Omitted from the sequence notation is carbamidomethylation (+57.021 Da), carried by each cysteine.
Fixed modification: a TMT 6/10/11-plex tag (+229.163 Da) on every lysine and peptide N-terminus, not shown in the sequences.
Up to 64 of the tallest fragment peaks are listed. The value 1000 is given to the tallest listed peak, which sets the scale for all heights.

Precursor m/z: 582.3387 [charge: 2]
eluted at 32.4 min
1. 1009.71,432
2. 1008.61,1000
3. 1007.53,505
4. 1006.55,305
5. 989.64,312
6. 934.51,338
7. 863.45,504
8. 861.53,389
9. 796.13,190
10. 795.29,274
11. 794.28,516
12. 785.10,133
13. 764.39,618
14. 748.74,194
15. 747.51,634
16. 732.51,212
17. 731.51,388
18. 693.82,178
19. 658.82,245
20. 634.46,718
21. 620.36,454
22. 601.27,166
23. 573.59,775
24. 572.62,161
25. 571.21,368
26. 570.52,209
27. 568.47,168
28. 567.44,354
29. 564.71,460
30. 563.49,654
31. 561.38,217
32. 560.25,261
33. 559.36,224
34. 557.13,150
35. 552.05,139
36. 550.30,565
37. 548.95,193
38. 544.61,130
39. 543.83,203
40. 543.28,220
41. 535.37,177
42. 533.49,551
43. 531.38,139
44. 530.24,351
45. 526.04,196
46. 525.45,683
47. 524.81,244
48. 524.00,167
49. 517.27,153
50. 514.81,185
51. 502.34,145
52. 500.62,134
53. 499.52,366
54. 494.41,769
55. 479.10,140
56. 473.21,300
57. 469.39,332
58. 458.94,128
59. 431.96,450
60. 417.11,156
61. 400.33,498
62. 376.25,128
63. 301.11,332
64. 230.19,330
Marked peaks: y_3 +NQR = 417.11; y_4 +L = 530.24; y_5 +A = 601.27; y_6 +Y = 764.39; y_7 +V = 863.45; b_2 +AV = 400.33; b_3 +Y = 563.49; b_4 +A = 634.46; b_5 +L = 747.51; b_6 +N = 861.53; b_7 +Q = 989.64; a_3 = 535.37; b_1 or y_5²⁺ = 301.11; p-H2O²⁺ = 573.59; y_4+i = 531.38
Best match: AVYALNQR - firm, 99%
Backbone bonds with an ion: 7 of 7 | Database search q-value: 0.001 | Source protein: Pro-Pol-dUTPase polyprotein (pro-pol-dUTPase, V9H0W7) | Precursor neutral mass: 1162.663 Da | Residues the ladder does not order: none

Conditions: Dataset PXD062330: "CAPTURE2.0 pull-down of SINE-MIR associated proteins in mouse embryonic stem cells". The sample derives from Mus musculus. Recorded for this sample: strain: embryonic stem cells; material: cells; extract: CAPTURE2.0 biotin pull-down (biotinylated dCas9 with MIR-targeting sgRNAs). The digesting enzyme was trypsin. Acquisition: CID on Orbitrap Eclipse. MS2 resolution: low (0.5 m/z tolerance).